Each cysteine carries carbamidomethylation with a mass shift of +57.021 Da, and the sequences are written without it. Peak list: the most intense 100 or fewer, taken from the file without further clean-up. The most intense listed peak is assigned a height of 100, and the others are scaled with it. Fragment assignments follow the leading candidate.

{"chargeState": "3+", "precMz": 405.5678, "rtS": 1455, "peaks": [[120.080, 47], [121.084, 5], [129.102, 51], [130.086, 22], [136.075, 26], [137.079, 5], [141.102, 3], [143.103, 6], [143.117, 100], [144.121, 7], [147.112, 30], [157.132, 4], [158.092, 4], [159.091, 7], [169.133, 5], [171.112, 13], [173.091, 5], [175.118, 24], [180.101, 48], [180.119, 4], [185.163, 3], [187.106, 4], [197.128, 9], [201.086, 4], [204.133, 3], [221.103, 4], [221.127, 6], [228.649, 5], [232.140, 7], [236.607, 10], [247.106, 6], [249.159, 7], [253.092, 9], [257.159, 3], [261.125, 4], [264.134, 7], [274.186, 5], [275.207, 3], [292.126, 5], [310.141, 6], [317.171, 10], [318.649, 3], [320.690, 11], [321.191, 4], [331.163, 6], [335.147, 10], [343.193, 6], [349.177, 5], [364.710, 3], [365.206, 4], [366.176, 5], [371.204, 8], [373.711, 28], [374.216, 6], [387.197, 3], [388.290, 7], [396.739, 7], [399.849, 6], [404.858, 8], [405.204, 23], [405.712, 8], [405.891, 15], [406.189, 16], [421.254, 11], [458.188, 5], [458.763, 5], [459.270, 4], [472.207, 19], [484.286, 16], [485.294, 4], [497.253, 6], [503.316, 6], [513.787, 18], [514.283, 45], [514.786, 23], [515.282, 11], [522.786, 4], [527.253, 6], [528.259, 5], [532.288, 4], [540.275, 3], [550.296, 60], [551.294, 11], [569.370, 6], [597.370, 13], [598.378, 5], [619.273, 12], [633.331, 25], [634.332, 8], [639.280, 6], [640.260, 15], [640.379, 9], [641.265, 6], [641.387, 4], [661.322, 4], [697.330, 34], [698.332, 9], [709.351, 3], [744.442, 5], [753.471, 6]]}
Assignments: 147.112 -> y1 +K, 275.207 -> y2 +K, 388.290 -> y3 +L, 503.316 -> y4 +D, 640.379 -> y5 +H, 320.690 -> y5^2, 458.763 -> y7^2 +YL, 171.112 -> b2 +GL, 129.102 -> y1-H2O, 130.086 -> y1-NH3, 513.787 -> y8-H2O^2, 514.283 -> y8-NH3^2, 143.117 -> a2, 366.176 -> int LHD, 136.075 -> imm Y, 137.079 -> imm Y+i, 144.121 -> a2+i, 321.191 -> y5^2+i, 514.786 -> y8-NH3^2+i, 641.387 -> y5+i
Possible sequences:
#1 GLQYLHDLKK (99%)
Elemental formula: C56H91N15O15; Precursor error: -0.3 ppm

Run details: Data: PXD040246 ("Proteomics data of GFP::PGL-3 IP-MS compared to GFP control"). Species of origin: Caenorhabditis elegans. Experimental condition: material: embryos; treatment: heat stress (26 °C); extract: GFP-Trap immunoprecipitation. Digestion of the proteins employed trypsin. Spectra from Orbitrap Exploris 480, fragmentation method HCD.